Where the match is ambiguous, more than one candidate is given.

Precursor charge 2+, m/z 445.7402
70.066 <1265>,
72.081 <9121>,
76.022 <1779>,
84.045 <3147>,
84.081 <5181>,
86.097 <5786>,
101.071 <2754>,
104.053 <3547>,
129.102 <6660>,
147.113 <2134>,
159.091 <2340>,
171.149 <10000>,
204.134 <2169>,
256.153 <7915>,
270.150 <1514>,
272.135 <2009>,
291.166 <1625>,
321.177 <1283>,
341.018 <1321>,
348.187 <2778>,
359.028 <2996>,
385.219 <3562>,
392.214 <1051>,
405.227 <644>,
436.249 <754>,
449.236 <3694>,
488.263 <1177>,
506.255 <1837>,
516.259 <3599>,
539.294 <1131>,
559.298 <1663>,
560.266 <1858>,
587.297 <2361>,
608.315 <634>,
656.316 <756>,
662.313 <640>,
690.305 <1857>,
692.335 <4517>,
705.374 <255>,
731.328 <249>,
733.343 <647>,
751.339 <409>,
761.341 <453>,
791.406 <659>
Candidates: {"VVWNASSK": "99%"}
Modifications: none; Elemental formula: C40H63N11O12; Precursor error: +0.1 ppm; Intensity explained: 43%; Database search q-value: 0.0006; Organism: Mus musculus; Measured neutral mass: 889.466 Da; Residues whose order the peaks leave open: none
Matched peaks: {"72.081": "imm V", "84.081": "imm K-NH3", "129.102": "y1-H2O", "147.113": "y1", "159.091": "imm W", "171.149": "a2", "321.177": "y3", "385.219": "b3", "392.214": "y4", "506.255": "y5", "692.335": "y6", "791.406": "y7"}
Looks chimeric with: RDLMACAQTGSGK (3+, m/z 446.55): y2 204.134, b2 272.135, y3 291.166, y4 348.187, y5 449.236, b4 516.259, b5 587.297, b6 690.305, y8 751.339, b7 761.341

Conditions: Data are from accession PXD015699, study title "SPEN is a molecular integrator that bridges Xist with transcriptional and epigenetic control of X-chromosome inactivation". Biological source: Mus musculus. Experimental condition: material: nuclear extract; extract: GFP-trap immunoprecipitate. Proteolysis: trypsin. Instrument = Q Exactive HF-X; fragmentation = HCD.